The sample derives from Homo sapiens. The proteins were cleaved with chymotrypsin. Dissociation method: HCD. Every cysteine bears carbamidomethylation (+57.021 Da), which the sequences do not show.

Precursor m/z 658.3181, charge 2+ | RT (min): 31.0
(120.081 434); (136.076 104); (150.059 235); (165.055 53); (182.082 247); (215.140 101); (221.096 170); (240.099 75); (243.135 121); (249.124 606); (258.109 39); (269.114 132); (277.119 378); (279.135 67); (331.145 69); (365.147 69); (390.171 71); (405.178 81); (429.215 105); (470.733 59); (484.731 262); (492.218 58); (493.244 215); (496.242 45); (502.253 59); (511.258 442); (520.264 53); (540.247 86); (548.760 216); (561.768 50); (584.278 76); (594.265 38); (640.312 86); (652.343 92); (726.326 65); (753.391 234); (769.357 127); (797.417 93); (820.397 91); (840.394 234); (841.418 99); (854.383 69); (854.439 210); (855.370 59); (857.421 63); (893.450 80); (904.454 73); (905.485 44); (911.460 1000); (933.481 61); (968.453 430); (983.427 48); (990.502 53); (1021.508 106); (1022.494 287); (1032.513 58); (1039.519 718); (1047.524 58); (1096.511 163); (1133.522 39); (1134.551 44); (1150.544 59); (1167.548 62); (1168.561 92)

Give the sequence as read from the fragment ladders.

The precursor has m/z 658.3181 and charge 2+, which gives a neutral mass of 1314.622 Da.

Series: y; read from: C-terminus; start: water plus a proton (19.018):
y1 182.082: +163.064 = Y
y2 269.114: +87.032 = S
y 496.242: +227.128 = tentatively A + R, or L/I + N, or Q + V, order unknown
y 652.343: +156.101 = R
y 753.391: +101.048 = T
y 854.439: +101.048 = T
y 911.460: +57.021 = G
y 1039.519: +128.059 = Q
y 1168.561: +129.042 = E
Remainder from the last y ion to MH+: 147.07 = F

b fragments, read from the N-terminus, starting with one proton (1.007):
b2 277.119: +276.112 = tentatively E + F, order unknown
b3 405.178: +128.059 = Q
b 820.397: +415.219 = an unassigned stretch
b 933.481: +113.084 = L/I
b 990.502: +57.021 = G
b 1047.524: +57.022 = G
b 1134.551: +87.027 = S
Subtract the last b ion from the whole peptide (MH+, less water): 163.07 = Y

Spectrum assigned to FEQGTTRIGGSY (calc. 1314.620 Da). The steps do not tell L from I, so the letters chosen there are not shown by the ladders.

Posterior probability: 99%
Fragment annotation: 120.081 imm F; 136.076 imm Y; 182.082 y1; 240.099 internal-EQ-18; 249.124 a2; 258.109 internal-EQ; 269.114 y2; 277.119 b2; 365.147 y4-18; 405.178 b3; 496.242 y5; 511.258 y10-18^2+; 520.264 y10^2+; 652.343 y6; 753.391 y7; 820.397 b7; 854.439 y8; 893.450 y9-18; 905.485 a8; 911.460 y9; 933.481 b8; 990.502 b9; 1021.508 y10-18; 1022.494 y10-17; 1039.519 y10; 1047.524 b10; 1134.551 b11; 1150.544 y11-18; 1168.561 y11